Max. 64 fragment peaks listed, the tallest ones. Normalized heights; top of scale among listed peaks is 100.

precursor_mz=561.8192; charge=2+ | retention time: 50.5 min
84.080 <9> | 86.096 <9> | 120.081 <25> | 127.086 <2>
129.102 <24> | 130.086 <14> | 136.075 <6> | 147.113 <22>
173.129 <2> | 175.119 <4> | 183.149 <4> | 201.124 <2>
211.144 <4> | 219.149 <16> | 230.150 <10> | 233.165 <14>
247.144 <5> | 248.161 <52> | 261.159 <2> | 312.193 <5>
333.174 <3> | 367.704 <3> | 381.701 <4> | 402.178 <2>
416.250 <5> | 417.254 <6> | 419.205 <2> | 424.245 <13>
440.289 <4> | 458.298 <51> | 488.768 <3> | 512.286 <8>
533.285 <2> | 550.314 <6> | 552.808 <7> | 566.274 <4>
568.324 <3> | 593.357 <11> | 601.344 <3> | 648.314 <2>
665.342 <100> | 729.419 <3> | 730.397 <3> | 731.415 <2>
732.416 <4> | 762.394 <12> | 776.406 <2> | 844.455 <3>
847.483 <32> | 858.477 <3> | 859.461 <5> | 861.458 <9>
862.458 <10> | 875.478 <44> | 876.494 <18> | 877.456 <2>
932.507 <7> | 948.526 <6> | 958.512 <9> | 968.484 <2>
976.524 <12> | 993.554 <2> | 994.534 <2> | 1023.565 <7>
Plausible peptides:
1) VFFRDPITK, probability 0.99
Mass error: +0.5 ppm | Explained intensity: 80% | Cleavages seen: 8 of 8 | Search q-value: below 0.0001 | Source protein: SOUL heme-binding family protein (KIW84_010657, A0A9D5BA31) | Taxon: Pisum sativum | Neutral mass: 1121.624 Da
Peaks accounted for: 147.11 (y1), 248.16 (y2), 458.30 (y4), 729.42 (y6), 876.49 (y7), 1023.57 (y8), 512.29 (y8^2+), 247.14 (b2), 550.31 (b4), 665.34 (b5), 333.17 (b5^2+), 762.39 (b6), 381.70 (b6^2+), 875.48 (b7), 976.52 (b8), 488.77 (b8^2+), 129.10 (y1-H2O), 130.09 (y1-NH3), 230.15 (y2-H2O), 440.29 (y4-H2O), 858.48 (y7-H2O), 859.46 (y7-NH3), 533.29 (b4-NH3), 648.31 (b5-NH3), 958.51 (b8-H2O), 219.15 (a2), 847.48 (a7), 948.53 (a8), 183.15 (PI-CO internal), 211.14 (PI internal), 312.19 (PIT internal), 419.21 (FRD internal), 566.27 (FFRD internal), 84.08 (imm. K-NH3), 86.10 (imm. L/I), 120.08 (imm. F)

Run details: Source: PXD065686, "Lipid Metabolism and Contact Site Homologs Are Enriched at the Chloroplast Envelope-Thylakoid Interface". Sampled organism(s): Lathyrus oleraceus. Proteolysis: trypsin. Mass spectrometer: Orbitrap Eclipse.